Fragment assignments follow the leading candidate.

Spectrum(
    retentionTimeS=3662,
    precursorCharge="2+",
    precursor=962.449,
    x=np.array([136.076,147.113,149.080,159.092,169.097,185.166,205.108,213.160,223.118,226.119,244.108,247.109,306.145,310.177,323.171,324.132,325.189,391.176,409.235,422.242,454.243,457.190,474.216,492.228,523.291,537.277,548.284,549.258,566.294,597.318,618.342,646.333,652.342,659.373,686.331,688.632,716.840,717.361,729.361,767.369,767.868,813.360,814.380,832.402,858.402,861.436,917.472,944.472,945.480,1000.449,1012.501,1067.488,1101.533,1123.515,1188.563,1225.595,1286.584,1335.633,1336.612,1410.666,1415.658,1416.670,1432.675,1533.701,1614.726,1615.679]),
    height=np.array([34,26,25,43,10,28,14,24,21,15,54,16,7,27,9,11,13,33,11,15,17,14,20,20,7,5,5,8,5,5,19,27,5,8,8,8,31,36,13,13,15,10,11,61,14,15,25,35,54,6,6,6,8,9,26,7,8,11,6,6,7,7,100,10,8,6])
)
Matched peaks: [(147.113, "y1 +K"), (310.177, "y2 +Y"), (566.294, "y4 +QQ"), (729.361, "y5 +Y"), (858.402, "y6 +E"), (1101.533, "y8 +KD"), (1188.563, "y9 +S"), (1335.633, "y10 +F"), (1432.675, "y11 +P"), (716.840, "y11^2+"), (1533.701, "y12 +T"), (767.369, "y12^2+"), (244.108, "b2 +WG"), (391.176, "b3 +F"), (492.228, "b4 +T"), (1614.726, "b13"), (548.284, "y4-18"), (549.258, "y4-17"), (1415.658, "y11-17"), (832.402, "y13-17^2+"), (474.216, "b4-18"), (306.145, "int(GFT)"), (136.076, "imm. Y"), (159.092, "imm. W"), (767.868, "y12^2+ 13C"), (1416.670, "y11-17 13C")]
Candidate peptides:
- WGFTPFSKDEYQQYK | 99%
Modifications: none
Bond coverage: 11 of 14
Taxon: Plasmodium falciparum
Measured neutral mass: 1922.883 Da

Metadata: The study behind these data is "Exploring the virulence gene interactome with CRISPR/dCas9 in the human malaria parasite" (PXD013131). Sample origin: Plasmodium falciparum 3D7. Recorded for this sample: strain: 3D7. The digest was prepared with trypsin. The instrument was Q Exactive HF-X, and the fragmentation method was HCD.